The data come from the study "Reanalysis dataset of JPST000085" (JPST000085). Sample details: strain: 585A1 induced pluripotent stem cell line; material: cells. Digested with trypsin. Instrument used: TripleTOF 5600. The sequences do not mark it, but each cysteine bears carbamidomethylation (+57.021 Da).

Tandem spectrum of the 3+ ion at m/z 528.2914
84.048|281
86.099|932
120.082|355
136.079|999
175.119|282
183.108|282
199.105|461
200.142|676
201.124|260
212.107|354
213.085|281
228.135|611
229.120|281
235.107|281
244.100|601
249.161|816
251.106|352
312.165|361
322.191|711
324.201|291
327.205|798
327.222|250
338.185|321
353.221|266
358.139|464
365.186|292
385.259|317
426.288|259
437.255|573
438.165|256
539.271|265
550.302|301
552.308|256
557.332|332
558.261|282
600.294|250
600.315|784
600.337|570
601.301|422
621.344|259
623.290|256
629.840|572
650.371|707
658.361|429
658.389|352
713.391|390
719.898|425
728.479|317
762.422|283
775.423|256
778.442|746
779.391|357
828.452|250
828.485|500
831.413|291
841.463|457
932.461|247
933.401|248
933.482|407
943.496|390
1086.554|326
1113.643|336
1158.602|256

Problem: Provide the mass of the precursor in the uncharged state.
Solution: Neutral mass: 1581.852 Da; formula: (m/z − 1.00728) × 3.

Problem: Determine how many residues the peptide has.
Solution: 14 residues.

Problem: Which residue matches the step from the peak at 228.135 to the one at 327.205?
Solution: Gap: 99.070 | Match: valine (V) | Residue mass: 99.068

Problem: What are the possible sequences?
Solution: NLVVAGTSQLYVYR (almost certain)

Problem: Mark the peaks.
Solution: 327.21 -> b3; 600.32 -> y4; 200.14 -> a2; 228.14 -> b2; 437.26 -> y3; 841.46 -> y6; 713.39 -> y5; 1086.55 -> y9; 338.19 -> y2; 175.12 -> y1

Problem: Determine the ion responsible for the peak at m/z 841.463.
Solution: What appears at m/z 841.463 is y6, namely the last 6 residues (QLYVYR), charge 1+.